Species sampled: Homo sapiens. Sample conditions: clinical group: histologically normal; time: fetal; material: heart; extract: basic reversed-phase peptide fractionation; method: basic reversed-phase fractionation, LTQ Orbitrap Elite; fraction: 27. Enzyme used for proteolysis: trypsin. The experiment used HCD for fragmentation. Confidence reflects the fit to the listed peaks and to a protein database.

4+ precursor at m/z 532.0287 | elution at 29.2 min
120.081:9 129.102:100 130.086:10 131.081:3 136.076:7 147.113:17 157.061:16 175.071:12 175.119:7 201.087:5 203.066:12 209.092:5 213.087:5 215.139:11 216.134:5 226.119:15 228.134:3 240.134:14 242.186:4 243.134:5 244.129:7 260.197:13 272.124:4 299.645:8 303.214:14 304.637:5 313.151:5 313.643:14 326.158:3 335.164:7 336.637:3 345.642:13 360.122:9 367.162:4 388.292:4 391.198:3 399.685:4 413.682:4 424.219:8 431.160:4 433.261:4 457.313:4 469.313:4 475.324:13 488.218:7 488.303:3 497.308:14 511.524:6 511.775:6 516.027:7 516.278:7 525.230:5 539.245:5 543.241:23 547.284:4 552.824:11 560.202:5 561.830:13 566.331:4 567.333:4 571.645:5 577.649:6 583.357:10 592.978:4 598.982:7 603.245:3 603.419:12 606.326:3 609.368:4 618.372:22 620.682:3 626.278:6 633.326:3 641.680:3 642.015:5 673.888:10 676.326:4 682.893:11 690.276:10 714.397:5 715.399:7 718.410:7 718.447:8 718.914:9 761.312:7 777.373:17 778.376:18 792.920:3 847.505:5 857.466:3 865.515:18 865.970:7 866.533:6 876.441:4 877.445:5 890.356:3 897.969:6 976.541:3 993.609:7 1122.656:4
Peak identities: y1 +K (147.113), y2 +L (260.197), y3 +K (388.292), y4 +S (475.324), y5 +K (603.419), y6 +D (718.447), y7 +F (865.515), y7++ (433.261), y8 +K (993.609), y8++ (497.308), y9 +E (1122.656), y9++ (561.830), y10++ +I (618.372), y11++ +E (682.893), y12++ +A (718.410), y15++ +PDM(ox) (897.969), y15+++ (598.982), y16+++ +K (641.680), b2 +SD (203.066), b5 +KPD (543.241), b5++ (272.124), b6 +M(ox) (690.276), b6++ (345.642), b7 +A (761.312), b8 +E (890.356), y1-H2O (129.102), y1-NH3 (130.086), y2-H2O (242.186), y4-H2O (457.313), y7-H2O (847.505), y8-H2O++ (488.303), y9-H2O++ (552.824), y10-H2O++ (609.368), y11-H2O++ (673.888), y15-CH4SO++ (865.970), b3-H2O (313.151), b5-H2O (525.230), b6-CH4SO (626.278), b6-H2O++ (336.637), a2 (175.071), precursor-CH4SO++++ (516.027), int. AE (201.087), int. PD (213.087), int. EI-CO (215.139), int. KS (216.134), int. EI (243.134), int. DK (244.129), int. PDM(ox) (360.122), int. KFD (391.198), int. PDM(ox)A (431.160), int. KPDM(ox) (488.218), int. PDM(ox)AE (560.202), F immonium (120.081), precursor-CH4SO++++ isotope (516.278), y16+++ isotope (642.015), y12++ isotope (718.914)
Suggested sequence: SDKPDM(ox)AEIEKFDKSKLK
Est. probability: 0.99
Not ruled out: none in contention
PTMs: oxidation on M6; Calculated monoisotopic mass: 2124.0773 Da; Intensity explained: 66%; Backbone bonds with an ion: 15 of 17; Species: Homo sapiens; Precursor neutral mass: 2124.086 Da